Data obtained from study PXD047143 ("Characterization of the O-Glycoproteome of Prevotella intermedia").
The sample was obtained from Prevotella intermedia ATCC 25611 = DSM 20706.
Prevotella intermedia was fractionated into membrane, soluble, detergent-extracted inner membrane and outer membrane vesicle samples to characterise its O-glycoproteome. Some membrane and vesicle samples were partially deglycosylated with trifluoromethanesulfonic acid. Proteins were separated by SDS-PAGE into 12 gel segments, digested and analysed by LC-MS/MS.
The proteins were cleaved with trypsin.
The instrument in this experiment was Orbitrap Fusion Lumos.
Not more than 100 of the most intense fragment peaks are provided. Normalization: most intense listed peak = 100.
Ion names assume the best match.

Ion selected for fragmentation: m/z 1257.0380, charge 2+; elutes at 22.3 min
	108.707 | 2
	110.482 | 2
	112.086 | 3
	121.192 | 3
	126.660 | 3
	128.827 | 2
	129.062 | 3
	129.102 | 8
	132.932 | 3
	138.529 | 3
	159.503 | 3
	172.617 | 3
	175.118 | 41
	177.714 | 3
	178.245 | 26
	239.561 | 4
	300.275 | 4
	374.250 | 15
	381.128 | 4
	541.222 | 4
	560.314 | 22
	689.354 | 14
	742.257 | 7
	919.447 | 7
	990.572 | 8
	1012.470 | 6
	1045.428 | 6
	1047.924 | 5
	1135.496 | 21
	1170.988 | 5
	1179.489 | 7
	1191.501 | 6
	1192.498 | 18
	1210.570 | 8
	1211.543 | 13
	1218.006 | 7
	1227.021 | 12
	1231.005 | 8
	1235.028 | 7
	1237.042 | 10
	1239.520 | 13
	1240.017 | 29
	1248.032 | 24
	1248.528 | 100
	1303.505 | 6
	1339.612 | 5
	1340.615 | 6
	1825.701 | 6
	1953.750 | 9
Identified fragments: 175.118: y_1 +R; 374.250: y_3 +AK; 560.314: y_5 +GE; 689.354: y_6 +E; 919.447: y_8 +TE; 1210.570: y_10 +YQ; 1339.612: y_11 +E; 1135.496: y_19++; 742.257: b_7; 1045.428: b_9 +FR; 1303.505: b_11 +EE; 1953.750: b_16; 1191.501: y_20-NH3++; 1248.032: parent-H2O++; 1248.528: parent-NH3++; 112.086: immonium R-NH3; 1340.615: y_11 M+1
Matches:
  NESC[Carbamidomethyl]GGHFREEYQTEEGEAKR [99%]
PTMs: carbamidomethylation on C4 | Mass error: -2.3 ppm | Intensity explained: 56% | Protein's organism: Prevotella intermedia | Observed mass: 2512.061 Da